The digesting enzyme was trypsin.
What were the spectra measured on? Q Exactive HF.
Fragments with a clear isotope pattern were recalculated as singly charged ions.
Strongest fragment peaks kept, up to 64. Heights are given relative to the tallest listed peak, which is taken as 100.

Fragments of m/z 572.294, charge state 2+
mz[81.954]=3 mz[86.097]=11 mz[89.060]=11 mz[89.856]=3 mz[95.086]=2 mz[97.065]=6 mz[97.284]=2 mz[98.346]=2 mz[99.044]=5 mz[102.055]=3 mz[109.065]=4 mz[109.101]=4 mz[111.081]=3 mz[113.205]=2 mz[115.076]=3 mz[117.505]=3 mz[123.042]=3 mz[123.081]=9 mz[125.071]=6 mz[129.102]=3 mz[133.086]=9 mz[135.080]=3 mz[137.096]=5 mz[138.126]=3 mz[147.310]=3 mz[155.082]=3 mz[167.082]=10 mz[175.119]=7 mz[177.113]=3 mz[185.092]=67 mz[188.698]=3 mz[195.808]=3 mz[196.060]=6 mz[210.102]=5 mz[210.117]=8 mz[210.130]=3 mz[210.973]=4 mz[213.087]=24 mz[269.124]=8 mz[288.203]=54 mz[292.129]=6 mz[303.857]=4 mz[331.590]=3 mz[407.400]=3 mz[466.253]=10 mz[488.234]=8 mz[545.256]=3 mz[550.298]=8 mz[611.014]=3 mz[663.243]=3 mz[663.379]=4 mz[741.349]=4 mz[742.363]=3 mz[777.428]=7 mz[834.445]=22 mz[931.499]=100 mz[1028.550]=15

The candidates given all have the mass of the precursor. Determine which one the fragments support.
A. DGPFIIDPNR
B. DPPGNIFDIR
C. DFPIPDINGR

DPPGNIFDIR, labeled B.

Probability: 99%
Peak assignments: 931.499 y8, 185.092 a2, 288.203 y2, 213.087 b2, 834.445 y7, 1028.550 y9, 86.097 imm(L/I), 466.253 y8^2, 550.298 y4, 269.124 int. PGN, 777.428 y6, 175.119 y1, 292.129 b3-H2O, 741.349 b7, 663.379 y5, 155.082 int. PG